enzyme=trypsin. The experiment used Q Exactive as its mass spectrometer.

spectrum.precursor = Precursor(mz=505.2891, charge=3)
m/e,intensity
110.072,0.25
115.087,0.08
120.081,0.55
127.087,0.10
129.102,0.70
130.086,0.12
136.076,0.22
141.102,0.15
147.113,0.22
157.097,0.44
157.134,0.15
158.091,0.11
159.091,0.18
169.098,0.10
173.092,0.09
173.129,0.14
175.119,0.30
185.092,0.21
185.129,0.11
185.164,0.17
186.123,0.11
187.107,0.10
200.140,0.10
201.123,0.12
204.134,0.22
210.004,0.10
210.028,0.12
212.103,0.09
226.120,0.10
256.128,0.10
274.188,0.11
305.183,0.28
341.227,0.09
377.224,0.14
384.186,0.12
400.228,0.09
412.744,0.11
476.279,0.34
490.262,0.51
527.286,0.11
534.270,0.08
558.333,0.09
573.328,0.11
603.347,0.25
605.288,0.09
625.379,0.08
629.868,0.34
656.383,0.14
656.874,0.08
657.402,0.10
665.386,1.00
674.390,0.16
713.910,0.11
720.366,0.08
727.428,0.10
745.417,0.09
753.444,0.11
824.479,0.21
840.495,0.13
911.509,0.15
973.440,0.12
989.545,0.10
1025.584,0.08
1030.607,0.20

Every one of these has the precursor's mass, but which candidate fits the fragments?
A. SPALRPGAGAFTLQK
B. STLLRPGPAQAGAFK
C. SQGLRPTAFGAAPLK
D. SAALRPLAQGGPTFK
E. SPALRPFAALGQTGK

Answer: E
Matches among the b and y ions: 8 for A, 2 for B, 2 for C, 2 for D and 15 for E.

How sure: 99%
Peak assignments:
120.081	F immonium
129.102	y1-H2O
130.086	y1-NH3
141.102	internal PA-CO
147.113	y1
157.097	a2
157.134	internal AL-CO
169.098	internal PA
185.092	b2
185.129	internal AL
186.123	y2-H2O
187.107	y2-NH3
204.134	y2
256.128	b3
305.183	y3
341.227	internal ALR
476.279	y14 3+
490.262	y5
573.328	y11 2+
603.347	y6
629.868	y12 2+
656.874	y13-NH3 2+
665.386	y13 2+
674.390	y7
713.910	y14 2+
745.417	y8
911.509	b9
989.545	y10